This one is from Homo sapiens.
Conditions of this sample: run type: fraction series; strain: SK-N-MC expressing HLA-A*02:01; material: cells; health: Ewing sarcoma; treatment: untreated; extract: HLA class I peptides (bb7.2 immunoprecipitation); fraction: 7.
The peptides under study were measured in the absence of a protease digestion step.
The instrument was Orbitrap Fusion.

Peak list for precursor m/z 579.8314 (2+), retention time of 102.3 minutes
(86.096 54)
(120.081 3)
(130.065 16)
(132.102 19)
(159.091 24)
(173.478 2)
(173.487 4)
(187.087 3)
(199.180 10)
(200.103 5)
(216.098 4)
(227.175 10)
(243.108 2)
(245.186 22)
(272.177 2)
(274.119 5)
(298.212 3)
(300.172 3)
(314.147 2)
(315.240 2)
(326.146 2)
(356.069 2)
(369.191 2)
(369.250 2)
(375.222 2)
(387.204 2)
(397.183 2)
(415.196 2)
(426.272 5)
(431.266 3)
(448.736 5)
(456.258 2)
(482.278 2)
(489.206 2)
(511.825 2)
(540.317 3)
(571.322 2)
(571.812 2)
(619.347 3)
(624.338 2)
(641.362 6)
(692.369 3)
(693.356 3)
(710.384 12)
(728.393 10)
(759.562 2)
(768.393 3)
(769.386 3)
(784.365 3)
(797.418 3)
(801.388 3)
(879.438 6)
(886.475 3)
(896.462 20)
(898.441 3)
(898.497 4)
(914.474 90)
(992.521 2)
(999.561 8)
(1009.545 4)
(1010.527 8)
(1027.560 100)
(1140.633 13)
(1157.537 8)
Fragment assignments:
| m/z | ion |
|---|---|
| 86.096 | Imm-L/I |
| 132.102 | y1 |
| 159.091 | Imm-W |
| 199.180 | a2 |
| 200.103 | int AQ |
| 216.098 | int NT |
| 227.175 | b2 |
| 243.108 | int QN |
| 245.186 | y2 |
| 272.177 | int WL-CO |
| 274.119 | int SW |
| 298.212 | b3 |
| 300.172 | int WL |
| 314.147 | int AQN |
| 369.191 | int SWL-H2O |
| 387.204 | int SWL |
| 415.196 | int AQNT |
| 426.272 | b4 |
| 431.266 | y3 |
| 489.206 | int NTSW |
| 540.317 | b5 |
| 571.322 | prec-NH3^2 |
| 619.347 | y5 |
| 624.338 | b6-NH3 |
| 641.362 | b6 |
| 710.384 | b7-H2O |
| 728.393 | b7 |
| 886.475 | a8 |
| 896.462 | b8-H2O |
| 914.474 | b8 |
| 999.561 | a9 |
| 1009.545 | b9-H2O |
| 1010.527 | b9-NH3 |
| 1027.560 | b9 |
Putative IDs:
- LLAQNTSWLL (0.99)
Chemical formula: C54H87N13O15 | Monoisotopic mass: 1157.6445 Da | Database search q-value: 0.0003 | Protein: Thy-1 membrane glycoprotein (THY1, P04216) | Residues: 135-144 | Precursor neutral mass: 1157.648 Da | Order not shown by the fragments: none